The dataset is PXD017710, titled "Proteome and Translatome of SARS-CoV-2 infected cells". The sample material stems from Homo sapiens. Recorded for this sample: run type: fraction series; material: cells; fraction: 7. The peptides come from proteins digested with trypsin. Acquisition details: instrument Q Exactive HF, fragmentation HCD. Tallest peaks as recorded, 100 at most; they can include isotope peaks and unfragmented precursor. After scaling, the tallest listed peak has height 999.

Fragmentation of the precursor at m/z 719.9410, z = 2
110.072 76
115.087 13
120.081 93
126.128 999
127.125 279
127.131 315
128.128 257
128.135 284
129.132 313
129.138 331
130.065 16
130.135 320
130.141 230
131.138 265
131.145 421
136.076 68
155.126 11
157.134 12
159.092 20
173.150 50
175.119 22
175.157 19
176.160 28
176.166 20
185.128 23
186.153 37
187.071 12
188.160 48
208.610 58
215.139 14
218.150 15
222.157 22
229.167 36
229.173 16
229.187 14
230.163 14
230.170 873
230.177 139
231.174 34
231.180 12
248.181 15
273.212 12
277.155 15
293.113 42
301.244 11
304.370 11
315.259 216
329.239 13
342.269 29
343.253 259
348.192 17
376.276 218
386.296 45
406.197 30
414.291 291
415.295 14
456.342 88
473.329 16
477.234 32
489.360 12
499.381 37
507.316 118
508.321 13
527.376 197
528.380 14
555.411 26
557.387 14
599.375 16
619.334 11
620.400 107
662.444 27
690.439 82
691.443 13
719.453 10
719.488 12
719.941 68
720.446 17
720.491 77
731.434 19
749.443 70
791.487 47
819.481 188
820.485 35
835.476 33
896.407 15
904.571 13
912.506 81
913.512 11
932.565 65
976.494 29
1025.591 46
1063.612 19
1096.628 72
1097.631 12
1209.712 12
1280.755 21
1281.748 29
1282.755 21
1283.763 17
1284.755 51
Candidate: (tmt)-IALYELMK(tmt)
Posterior probability: 99%
PTMs: a TMT 6/10/11-plex tag on the N-terminus and a TMT 6/10/11-plex tag on K8
Elemental formula: C62[13C]8H117N11[15N]2O16S
Mass error: +0.2 ppm
From protein: CLIP-associating protein 2 (CLASP2, O75122)
Order taken from the database: none
Ion assignments:
ion	m/z
y1	376.276
y2	507.316
y3	620.400
y4	749.443
y5	912.506
y6	1025.591
y7	1096.628
b1	343.253
b2	414.291
b3	527.376
b4	690.439
b5	819.481
b6	932.565
b7	1063.612
y4-H2O	731.434
a1	315.259
a2	386.296
a3	499.381
a4	662.444
a5	791.487
a6	904.571
p^2	719.941
int. AL-CO	157.134
int. AL	185.128
int. LY	277.155
int. YE	293.113
int. ALY	348.192
int. LYE	406.197
int. ALYE	477.234
imm(Y)	136.076
intact tag	230.170
reporter	126.128
reporter	127.125
reporter	127.131
reporter	128.128
reporter	128.135
reporter	129.132
reporter	129.138
reporter	130.135
reporter	130.141
reporter	131.138
reporter	131.145
intact tag+i	231.174
b2+i	415.295
y2+i	508.321
b3+i	528.380
b4+i	691.443
p^2+i	720.446
b5+i	820.485
y5+i	913.512
y7+i	1097.631